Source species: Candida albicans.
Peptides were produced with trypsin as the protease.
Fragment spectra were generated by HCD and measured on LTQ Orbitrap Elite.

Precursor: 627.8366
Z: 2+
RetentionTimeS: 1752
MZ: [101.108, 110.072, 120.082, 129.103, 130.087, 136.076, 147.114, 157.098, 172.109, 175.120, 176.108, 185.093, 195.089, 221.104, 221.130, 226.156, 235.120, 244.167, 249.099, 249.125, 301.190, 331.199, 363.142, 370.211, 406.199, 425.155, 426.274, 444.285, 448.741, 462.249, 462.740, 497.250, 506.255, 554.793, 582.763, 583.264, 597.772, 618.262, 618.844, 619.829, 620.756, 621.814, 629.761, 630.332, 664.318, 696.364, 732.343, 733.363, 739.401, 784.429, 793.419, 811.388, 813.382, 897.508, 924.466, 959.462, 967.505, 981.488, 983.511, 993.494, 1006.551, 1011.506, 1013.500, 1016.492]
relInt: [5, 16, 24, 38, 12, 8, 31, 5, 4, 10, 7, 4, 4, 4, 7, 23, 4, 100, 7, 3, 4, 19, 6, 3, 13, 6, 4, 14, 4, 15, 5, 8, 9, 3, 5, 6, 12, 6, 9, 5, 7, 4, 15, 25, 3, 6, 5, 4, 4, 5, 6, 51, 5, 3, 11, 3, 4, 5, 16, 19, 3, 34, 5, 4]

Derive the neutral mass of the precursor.
1253.659 Da, which is the difference m/z − 1.00728 multiplied by 2.

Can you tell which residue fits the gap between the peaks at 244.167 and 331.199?
That is a gap of 87.032, so it matches serine (S) (residue mass 87.032).

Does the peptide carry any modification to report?
None to report.

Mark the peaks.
[(101.108, "Imm-K"), (110.072, "Imm-H"), (120.082, "Imm-F"), (129.103, "y1-H2O"), (130.087, "y1-NH3"), (147.114, "y1"), (157.098, "SP-CO internal"), (185.093, "SP internal"), (221.130, "a2"), (226.156, "y2-H2O"), (235.120, "PH internal"), (244.167, "y2"), (249.125, "b2"), (331.199, "y3"), (406.199, "b7(2+)"), (426.274, "y4-H2O"), (444.285, "y4"), (462.249, "b4"), (462.740, "b8(2+)"), (497.250, "b9-H2O(2+)"), (506.255, "b9(2+)"), (696.364, "b6"), (793.419, "y7"), (811.388, "b7"), (924.466, "b8"), (983.511, "a9"), (993.494, "b9-H2O"), (1006.551, "y9"), (1011.506, "b9")]

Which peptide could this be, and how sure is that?
FTGRPHDLSPK
Estimated confidence: high, 99%

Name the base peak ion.
mz=244.167; ion=y2; description=the last 2 residues (PK), charge 1+

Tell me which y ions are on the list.
y1, y2, y3, y4, y7 and y9.

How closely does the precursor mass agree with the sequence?
The calculated value is m/z 627.8331, and the resulting error is +5.6 ppm.

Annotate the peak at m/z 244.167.
The identity of the m/z 244.167 peak is y2: the last 2 residues (PK), charge 1+.